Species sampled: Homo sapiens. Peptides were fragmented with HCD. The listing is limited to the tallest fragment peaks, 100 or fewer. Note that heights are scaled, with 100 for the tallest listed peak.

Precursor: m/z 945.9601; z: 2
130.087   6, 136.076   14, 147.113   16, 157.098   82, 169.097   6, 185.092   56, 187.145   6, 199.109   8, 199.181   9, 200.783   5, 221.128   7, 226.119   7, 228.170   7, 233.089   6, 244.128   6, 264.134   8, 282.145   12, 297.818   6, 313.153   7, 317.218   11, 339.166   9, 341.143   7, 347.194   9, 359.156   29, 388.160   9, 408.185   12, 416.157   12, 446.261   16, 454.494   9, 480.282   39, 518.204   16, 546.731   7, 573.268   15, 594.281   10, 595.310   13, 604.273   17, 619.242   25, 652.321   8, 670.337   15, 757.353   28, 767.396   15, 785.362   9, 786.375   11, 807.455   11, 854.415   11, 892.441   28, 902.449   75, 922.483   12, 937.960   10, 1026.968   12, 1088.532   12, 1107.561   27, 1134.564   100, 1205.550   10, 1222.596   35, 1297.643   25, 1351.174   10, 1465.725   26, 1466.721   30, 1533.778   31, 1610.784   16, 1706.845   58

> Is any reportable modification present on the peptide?
No, none to report.

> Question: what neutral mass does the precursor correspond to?
Neutral mass: 1889.906 Da; formula: (m/z − 1.00728) × 2.

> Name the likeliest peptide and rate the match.
SPPSGPAYPDDVLDYGLK (confident, 99%)

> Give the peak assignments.
130.087 y1-NH3, 136.076 Y immonium, 147.113 y1, 157.098 a2, 169.097 internal PA, 185.092 b2, 226.119 internal GPA, 264.134 b3-H2O, 282.145 b3, 313.153 internal SGPA, 317.218 y3, 339.166 internal PPSG, 408.185 b5-H2O, 480.282 y4, 573.268 internal PSGPAY, 594.281 b7, 595.310 y5, 757.353 b8, 807.455 y7, 854.415 b9, 902.449 y17²⁺, 922.483 y8, 1134.564 y10, 1297.643 y11, 1465.725 y13, 1466.721 y13 isotope, 1706.845 y16

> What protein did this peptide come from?
Nuclear factor of activated T-cells, cytoplasmic 2 (NFATC2, Q13469), residues 53 to 70.

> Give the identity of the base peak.
m/z 1134.564 represents y10, namely the last 10 residues (PDDVLDYGLK), charge 1+.

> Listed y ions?
y1, y3, y4, y5, y7, y8, y10, y11, y13, y16 and y17.

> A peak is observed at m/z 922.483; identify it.
The peak at m/z 922.483 is assigned to y8, which represents the last 8 residues (DVLDYGLK), charge 1+.